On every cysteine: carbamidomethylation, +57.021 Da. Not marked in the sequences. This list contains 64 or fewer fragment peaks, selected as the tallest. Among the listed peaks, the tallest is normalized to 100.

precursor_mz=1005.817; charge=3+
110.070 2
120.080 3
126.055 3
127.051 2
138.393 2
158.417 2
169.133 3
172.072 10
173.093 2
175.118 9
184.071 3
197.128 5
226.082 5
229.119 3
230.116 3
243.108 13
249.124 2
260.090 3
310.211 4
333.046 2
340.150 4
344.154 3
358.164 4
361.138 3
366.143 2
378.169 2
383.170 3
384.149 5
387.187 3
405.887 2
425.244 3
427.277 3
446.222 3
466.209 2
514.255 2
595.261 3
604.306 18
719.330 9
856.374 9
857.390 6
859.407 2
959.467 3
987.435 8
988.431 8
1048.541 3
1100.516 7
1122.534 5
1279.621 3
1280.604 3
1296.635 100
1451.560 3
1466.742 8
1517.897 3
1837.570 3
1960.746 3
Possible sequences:
  NGATGVELDIEFTSDGIPVLMHDNTVDR (90%)
Formula: C128H203N35O47S | Theoretical neutral mass: 3014.4291 Da | Matched intensity: 77% | Backbone bonds with an ion: 12 of 27 | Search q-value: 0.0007
Ion assignments:
110.070 2 imm. H
120.080 3 imm. F
126.055 3 ?
127.051 2 ?
138.393 2 ?
158.417 2 ?
169.133 3 PV-CO internal
172.072 10 b2
173.093 2 AT internal
175.118 9 y1
184.071 3 ?
197.128 5 PV internal
226.082 5 b3-NH3
229.119 3 VE internal
230.116 3 ?
243.108 13 b3
249.124 2 FT internal
260.090 3 SDG internal
310.211 4 IPV internal
333.046 2 ?
340.150 4 ?
344.154 3 b4
358.164 4 ?
361.138 3 ?
366.143 2 ?
378.169 2 ?
383.170 3 b5-H2O
384.149 5 b5-NH3
387.187 3 TGVE internal
405.887 2 ?
425.244 3 ?
427.277 3 ?
446.222 3 ?
466.209 2 ?
514.255 2 ?
595.261 3 ?
604.306 18 y5
719.330 9 y6
856.374 9 y7
857.390 6 b9
859.407 2 ?
959.467 3 ?
987.435 8 y8
988.431 8 y8 M+1
1048.541 3 ?
1100.516 7 y9
1122.534 5 ?
1279.621 3 y11-NH3
1280.604 3 ?
1296.635 100 y11
1451.560 3 ?
1466.742 8 y13
1517.897 3 ?
1837.570 3 ?
1960.746 3 ?

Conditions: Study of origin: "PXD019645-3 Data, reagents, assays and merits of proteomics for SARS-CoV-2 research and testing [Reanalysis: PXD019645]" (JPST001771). Sample details: material: cells. Digestion was done with trypsin. The instrument was Orbitrap Fusion Lumos.